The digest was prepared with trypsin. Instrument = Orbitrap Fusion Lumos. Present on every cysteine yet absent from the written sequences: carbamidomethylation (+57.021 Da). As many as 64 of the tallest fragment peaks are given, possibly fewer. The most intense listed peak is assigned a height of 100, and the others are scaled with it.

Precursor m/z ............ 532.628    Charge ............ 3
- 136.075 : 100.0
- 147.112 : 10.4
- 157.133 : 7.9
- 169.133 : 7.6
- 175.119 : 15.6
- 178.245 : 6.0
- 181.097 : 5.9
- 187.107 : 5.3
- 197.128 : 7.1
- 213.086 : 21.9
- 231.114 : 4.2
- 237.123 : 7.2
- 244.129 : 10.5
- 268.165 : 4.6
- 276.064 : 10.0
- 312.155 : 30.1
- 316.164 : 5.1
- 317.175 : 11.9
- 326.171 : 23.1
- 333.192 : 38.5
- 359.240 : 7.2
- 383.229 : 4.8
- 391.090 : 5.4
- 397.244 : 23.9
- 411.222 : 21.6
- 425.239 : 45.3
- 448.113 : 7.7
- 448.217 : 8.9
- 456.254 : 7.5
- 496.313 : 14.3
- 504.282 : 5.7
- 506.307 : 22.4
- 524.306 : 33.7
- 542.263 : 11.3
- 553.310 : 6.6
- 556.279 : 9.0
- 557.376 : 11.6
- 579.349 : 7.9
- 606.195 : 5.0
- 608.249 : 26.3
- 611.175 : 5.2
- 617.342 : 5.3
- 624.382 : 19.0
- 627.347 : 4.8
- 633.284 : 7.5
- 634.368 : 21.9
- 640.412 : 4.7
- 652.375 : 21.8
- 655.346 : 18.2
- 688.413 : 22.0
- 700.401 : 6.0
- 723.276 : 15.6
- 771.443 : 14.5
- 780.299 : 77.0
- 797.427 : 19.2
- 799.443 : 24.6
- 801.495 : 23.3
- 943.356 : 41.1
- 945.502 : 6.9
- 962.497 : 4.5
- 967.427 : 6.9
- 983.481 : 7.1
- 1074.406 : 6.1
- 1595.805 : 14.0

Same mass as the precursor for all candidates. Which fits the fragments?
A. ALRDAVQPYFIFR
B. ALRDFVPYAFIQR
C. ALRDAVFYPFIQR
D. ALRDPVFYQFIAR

D, namely ALRDPVFYQFIAR.

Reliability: confident, 99%
Annotated peaks: 136.075 -> immonium Y, 157.133 -> a2, 175.119 -> y1, 312.155 -> DPV internal, 359.240 -> y3, 456.254 -> b4, 506.307 -> y4, 553.310 -> b5, 617.342 -> y5-17, 624.382 -> a6, 634.368 -> y5, 652.375 -> b6, 771.443 -> a7, 797.427 -> y6, 799.443 -> b7, 962.497 -> b8